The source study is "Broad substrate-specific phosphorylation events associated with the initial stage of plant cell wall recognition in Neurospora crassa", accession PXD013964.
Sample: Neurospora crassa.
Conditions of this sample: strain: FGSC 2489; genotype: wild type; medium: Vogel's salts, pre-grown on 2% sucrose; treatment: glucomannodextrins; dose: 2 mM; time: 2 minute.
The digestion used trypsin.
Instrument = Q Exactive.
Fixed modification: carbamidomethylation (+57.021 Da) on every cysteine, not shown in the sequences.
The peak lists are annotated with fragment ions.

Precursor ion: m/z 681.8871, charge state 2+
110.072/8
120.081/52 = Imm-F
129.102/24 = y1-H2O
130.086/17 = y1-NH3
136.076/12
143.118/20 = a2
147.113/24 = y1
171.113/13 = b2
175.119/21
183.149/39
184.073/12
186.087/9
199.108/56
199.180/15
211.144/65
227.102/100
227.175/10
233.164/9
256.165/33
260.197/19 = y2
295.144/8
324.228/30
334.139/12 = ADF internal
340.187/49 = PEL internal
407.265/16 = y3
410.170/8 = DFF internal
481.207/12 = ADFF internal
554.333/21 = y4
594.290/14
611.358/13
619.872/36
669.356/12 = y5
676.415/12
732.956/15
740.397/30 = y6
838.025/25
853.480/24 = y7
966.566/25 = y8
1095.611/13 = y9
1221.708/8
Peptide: VAPELIADFFIK
Posterior probability: 99%
Mods: none
Precursor mass error: +0.1 ppm
Source protein: Ribosome biogenesis protein Urb1 (NCU16779, V5IMD8)
Measured neutral mass: 1361.760 Da